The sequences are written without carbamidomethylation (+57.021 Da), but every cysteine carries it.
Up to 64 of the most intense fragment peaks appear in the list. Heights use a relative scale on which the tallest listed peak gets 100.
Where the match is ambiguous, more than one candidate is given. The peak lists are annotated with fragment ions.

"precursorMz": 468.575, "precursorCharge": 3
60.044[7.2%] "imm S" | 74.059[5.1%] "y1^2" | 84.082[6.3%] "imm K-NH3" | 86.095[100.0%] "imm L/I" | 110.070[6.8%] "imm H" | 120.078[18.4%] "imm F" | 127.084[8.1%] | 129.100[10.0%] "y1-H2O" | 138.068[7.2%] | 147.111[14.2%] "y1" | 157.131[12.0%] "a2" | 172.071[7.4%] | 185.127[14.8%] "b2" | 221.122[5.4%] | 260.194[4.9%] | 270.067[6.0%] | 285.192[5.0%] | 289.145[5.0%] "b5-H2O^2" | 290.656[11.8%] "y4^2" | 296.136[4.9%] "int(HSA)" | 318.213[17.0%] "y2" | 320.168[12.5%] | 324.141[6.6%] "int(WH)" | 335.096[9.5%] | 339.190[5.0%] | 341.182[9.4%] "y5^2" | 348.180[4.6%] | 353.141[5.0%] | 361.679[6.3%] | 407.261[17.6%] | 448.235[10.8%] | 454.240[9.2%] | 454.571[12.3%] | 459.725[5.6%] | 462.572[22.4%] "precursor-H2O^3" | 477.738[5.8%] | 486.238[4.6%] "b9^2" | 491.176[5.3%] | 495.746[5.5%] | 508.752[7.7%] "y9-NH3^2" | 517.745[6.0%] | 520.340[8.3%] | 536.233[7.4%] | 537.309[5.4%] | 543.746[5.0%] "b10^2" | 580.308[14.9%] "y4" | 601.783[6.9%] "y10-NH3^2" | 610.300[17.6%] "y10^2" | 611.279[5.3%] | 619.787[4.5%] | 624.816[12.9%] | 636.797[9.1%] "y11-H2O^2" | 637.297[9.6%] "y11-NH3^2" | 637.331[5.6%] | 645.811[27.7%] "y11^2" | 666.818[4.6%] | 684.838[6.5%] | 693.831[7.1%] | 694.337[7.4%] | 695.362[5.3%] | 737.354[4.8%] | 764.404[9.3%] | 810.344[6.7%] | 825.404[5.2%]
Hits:
#1 LAWHSAGTFDK(carb)K (85%)
Modified residues: carbamylation on K11
Theoretical neutral mass: 1402.6993 Da
Intensity explained: 58%
Cleavages seen: 7 of 11

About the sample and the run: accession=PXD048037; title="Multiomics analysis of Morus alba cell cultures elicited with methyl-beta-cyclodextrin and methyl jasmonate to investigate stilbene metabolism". Taxon: Morus alba. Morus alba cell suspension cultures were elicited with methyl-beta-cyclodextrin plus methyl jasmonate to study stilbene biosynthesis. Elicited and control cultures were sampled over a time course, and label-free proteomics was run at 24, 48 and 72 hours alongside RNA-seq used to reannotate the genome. Proteolytic enzyme: trypsin. MS instrument: 6550 iFunnel Q-TOF LC/MS | fragmentation: CID.